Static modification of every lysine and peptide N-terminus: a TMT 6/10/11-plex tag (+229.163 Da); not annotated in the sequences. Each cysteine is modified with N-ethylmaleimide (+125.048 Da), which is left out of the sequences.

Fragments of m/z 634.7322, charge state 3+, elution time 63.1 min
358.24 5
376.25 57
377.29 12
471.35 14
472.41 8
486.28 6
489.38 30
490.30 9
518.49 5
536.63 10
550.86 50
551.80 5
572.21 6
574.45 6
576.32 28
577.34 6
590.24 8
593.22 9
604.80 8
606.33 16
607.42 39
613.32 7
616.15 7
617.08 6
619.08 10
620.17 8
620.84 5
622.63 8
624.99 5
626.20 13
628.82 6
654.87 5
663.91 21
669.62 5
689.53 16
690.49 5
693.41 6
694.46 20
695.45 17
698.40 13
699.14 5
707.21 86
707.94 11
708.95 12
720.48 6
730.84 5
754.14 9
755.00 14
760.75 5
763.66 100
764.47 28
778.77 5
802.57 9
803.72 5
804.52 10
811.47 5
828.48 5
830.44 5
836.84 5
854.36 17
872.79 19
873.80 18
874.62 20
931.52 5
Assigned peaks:
376.25,y1
489.38,y2
576.32,y3
689.53,y4
802.57,y5
486.28,b4(2+)
550.86,b5(2+)
607.42,b6(2+)
663.91,b7(2+)
707.21,b8(2+)
358.24,y1-H2O
471.35,y2-H2O
698.40,b8-H2O(2+)
755.00,b9-H2O(2+)
377.29,y1+i
490.30,y2+i
577.34,y3+i
690.49,y4+i
803.72,y5+i
Candidates, best first: {"KCGVEIISLK": "99%"}
Calculated monoisotopic mass: 1901.1628 Da
Precursor mass error: +6.3 ppm
Matched intensity: 46%
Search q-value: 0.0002
Protein: Long-chain-fatty-acid--CoA ligase 1 (Acsl1, P41216)
Location: 241-250

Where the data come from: Sample: Mus musculus. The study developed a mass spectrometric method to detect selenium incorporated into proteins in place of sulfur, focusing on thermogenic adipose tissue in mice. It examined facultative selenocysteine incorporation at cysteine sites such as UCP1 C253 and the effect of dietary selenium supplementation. Proteins were proteolysed with trypsin. For these measurements the instrument was LTQ Orbitrap Velos and fragmentation was done by CID. Fragments were measured at unit resolution, so match them within 0.5 m/z.